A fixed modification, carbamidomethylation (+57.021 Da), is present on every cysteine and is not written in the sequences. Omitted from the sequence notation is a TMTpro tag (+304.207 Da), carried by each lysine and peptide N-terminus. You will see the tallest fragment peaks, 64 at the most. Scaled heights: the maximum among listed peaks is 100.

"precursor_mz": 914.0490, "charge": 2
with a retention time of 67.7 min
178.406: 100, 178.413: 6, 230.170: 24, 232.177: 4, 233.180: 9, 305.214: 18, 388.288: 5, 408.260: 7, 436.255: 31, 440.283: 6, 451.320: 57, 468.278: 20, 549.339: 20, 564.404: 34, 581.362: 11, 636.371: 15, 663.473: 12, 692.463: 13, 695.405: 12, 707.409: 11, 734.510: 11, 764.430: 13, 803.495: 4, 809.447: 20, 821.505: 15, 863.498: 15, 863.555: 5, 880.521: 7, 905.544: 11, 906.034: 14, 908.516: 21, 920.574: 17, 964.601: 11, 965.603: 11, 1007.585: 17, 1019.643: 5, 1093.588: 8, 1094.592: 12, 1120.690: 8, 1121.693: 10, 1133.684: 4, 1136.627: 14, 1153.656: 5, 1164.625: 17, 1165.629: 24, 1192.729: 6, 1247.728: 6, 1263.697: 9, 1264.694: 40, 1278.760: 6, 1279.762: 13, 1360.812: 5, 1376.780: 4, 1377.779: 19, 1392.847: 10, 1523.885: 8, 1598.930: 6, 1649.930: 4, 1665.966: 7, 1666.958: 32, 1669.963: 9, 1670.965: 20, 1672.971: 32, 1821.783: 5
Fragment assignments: [(451.320, "y1"), (564.404, "y2"), (663.473, "y3"), (734.510, "y4"), (863.555, "y5"), (964.601, "y6"), (1120.690, "y8"), (1278.760, "y10"), (436.255, "b1"), (549.339, "b2"), (636.371, "b3"), (707.409, "b4"), (764.430, "b5"), (863.498, "b6"), (1093.588, "b8"), (1164.625, "b9"), (1263.697, "b10"), (1376.780, "b11"), (408.260, "a1"), (1136.627, "a9"), (905.544, "parent-NH3^2"), (305.214, "tag ion"), (965.603, "y6 13C"), (1121.693, "y8 13C")]
Peptide: MLSAGVTEAVLK
Match probability: 99%
Mods: only the fixed ones | Elemental formula: C69[13C]14H145N15[15N]4O23S | Theoretical neutral mass: 1826.0833 Da | Share of listed intensity explained: 38% | Cleavages seen: 11 of 11 | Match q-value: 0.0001 | Protein: Rap1 GTPase-GDP dissociation stimulator 1 (RAP1GDS1, P52306) | Taxon: Homo sapiens | Order taken from the database: none

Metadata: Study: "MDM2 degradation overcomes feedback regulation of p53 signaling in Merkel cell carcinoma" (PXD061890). Organism(s): Homo sapiens. Protein digestion was performed with trypsin. The instrument was Orbitrap Fusion Lumos, and the fragmentation method was HCD.